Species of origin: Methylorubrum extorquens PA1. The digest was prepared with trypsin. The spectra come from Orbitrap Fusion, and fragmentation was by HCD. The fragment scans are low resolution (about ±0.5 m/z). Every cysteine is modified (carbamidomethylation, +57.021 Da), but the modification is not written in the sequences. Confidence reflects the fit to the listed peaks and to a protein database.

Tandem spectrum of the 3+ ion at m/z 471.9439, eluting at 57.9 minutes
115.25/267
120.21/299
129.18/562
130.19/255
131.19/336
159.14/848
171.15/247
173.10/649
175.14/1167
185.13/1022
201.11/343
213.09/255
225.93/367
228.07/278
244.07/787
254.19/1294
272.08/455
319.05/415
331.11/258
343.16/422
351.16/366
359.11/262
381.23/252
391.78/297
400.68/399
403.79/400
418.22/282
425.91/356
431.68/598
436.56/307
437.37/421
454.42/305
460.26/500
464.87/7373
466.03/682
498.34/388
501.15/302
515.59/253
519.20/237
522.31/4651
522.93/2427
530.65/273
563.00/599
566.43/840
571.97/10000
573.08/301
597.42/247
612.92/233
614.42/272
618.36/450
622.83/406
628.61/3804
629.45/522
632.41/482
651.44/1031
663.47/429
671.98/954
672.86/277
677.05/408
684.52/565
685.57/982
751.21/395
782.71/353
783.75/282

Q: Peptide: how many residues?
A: It contains 14 residues.

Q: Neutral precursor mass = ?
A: The neutral mass is 1412.810 Da, from (m/z − 1.00728) × 3.

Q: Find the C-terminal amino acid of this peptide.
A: Arginine, symbol R.

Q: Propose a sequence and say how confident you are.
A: ASIVDGAVSVALRR (99%)

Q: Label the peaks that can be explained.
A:
571.97 y11++
464.87 y9++
522.31 y10++
628.61 y12++
254.19 b3-H2O+
175.14 y1+
671.98 y13++
159.14 b2+
272.08 b3+